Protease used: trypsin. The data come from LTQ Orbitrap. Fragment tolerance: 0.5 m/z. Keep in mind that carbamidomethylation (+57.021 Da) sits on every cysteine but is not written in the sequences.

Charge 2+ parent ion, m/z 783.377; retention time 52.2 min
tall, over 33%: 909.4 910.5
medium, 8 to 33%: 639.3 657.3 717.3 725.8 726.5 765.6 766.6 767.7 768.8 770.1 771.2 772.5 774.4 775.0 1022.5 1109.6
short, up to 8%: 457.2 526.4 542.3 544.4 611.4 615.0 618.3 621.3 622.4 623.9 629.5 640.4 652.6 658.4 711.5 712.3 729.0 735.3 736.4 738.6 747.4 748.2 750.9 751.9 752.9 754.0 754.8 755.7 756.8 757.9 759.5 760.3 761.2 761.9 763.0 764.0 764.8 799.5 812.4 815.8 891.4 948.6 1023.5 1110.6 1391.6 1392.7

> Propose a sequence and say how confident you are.
DFGHSIPGHGGITDR (very high, 99%)

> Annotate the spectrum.
618.3 -> y6+, 812.4 -> y8+, 909.4 -> y9+, 1022.5 -> y10+, 1109.6 -> y11+, 725.8 -> y14++, 457.2 -> b4+, 657.3 -> b6+, 948.6 -> b9+, 1391.6 -> b14+, 891.4 -> y9-H2O+, 526.4 -> b5-H2O+, 639.3 -> b6-H2O+, 774.4 -> precursor-H2O++, 640.4 -> b6-H2O+ M+1, 658.4 -> b6+ M+1, 910.5 -> y9+ M+1, 1023.5 -> y10+ M+1, 1110.6 -> y11+ M+1, 1392.7 -> b14+ M+1

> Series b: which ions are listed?
b4, b6, b9 and b14.